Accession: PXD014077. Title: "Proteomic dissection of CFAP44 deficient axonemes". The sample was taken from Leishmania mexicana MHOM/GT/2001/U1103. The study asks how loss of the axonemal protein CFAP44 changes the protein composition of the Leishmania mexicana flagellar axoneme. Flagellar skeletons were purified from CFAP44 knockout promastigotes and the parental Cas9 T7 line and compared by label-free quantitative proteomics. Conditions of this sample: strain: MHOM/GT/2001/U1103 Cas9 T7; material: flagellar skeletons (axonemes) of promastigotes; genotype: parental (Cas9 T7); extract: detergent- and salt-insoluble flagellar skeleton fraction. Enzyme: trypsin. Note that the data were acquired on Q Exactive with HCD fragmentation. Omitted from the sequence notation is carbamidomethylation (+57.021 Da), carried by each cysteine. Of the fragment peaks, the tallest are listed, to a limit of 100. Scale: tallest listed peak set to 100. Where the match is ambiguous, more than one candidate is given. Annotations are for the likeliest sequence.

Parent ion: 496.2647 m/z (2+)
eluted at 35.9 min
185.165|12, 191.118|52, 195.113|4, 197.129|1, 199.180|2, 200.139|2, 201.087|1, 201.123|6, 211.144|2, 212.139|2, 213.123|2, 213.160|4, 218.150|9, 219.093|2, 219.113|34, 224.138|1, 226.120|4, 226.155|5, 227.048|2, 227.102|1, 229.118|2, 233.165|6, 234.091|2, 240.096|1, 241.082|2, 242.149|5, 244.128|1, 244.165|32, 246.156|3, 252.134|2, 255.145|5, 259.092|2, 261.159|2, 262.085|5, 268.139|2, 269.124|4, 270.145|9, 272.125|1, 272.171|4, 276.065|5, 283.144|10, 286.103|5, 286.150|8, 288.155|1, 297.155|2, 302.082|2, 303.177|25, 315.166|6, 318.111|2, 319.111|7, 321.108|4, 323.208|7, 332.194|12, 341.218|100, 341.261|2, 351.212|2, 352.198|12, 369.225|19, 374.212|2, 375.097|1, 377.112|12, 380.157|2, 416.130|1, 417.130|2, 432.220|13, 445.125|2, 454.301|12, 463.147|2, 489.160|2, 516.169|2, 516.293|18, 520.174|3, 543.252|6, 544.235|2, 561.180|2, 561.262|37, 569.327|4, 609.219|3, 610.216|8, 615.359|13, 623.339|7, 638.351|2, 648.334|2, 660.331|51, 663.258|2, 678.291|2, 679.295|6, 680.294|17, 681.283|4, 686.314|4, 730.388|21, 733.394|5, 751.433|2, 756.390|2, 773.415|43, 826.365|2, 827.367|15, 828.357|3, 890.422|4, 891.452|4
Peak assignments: y2 = 303.177, y3 = 432.220, y4 = 561.262, y5 = 660.331, y6 = 773.415, b2 = 219.113, b3 = 332.194, y2-NH3 = 286.150, y4-H2O = 543.252, y4-NH3 = 544.235, y6-NH3 = 756.390, a2 = 191.118
Proposed peptides:
#1 AFLVEEQR (almost certain)
Calculated monoisotopic mass: 990.5134 Da | Error: +1.4 ppm | Share of listed intensity explained: 35% | Cleavages seen: 5 of 7 | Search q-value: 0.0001